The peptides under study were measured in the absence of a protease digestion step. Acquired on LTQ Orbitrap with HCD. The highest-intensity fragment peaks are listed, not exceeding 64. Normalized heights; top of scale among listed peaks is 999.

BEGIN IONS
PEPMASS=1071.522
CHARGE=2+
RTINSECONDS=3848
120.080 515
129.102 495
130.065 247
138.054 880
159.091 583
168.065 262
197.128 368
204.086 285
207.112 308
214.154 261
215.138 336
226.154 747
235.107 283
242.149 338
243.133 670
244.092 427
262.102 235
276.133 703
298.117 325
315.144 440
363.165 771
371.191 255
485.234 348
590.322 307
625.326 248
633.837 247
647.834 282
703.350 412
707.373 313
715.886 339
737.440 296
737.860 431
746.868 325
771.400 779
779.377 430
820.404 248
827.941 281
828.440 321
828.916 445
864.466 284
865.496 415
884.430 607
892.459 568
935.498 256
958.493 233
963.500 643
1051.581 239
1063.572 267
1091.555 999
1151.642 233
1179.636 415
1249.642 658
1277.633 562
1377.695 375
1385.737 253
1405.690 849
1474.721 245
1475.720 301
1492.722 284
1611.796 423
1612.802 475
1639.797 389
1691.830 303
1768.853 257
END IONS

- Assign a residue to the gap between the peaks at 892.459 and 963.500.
  A residue mass of 71.037, that of alanine (A), matches the observed gap of 71.041.

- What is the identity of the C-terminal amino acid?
  The residue is glycine (G).

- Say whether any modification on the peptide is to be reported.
  Yes. Present: cyclisation to pyroglutamate on the N-terminus.

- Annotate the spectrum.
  [(120.080, "immonium F"), (159.091, "immonium W"), (244.092, "y3-H2O"), (262.102, "y3"), (363.165, "internal-QSF"), (371.191, "internal-QLE"), (485.234, "y5-H2O"), (703.350, "b12++"), (737.860, "b13-H2O++"), (746.868, "b13++"), (779.377, "b7"), (820.404, "b14++"), (864.466, "a8"), (884.430, "b15++"), (892.459, "b8"), (935.498, "a9"), (958.493, "y17++"), (963.500, "b9"), (1091.555, "b10"), (1249.642, "a11"), (1277.633, "b11"), (1377.695, "a12"), (1405.690, "b12"), (1474.721, "b13-H2O"), (1475.720, "b13-H2O isotope"), (1492.722, "b13"), (1611.796, "a14"), (1612.802, "a14 isotope"), (1639.797, "b14")]

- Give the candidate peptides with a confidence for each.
  (pyro)-QDPKGNRIAQWQSFQLEGG [very strong]

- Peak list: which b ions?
  b7, b8, b9, b10, b11, b12, b13, b14 and b15.

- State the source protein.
  Alpha-2-macroglobulin (A2M, P01023), residues 168 to 186.

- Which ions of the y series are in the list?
  y3 and y17.

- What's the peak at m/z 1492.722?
  The ion b13 accounts for m/z 1492.722: the first 13 residues (QDPKGNRIAQWQS), charge 1+.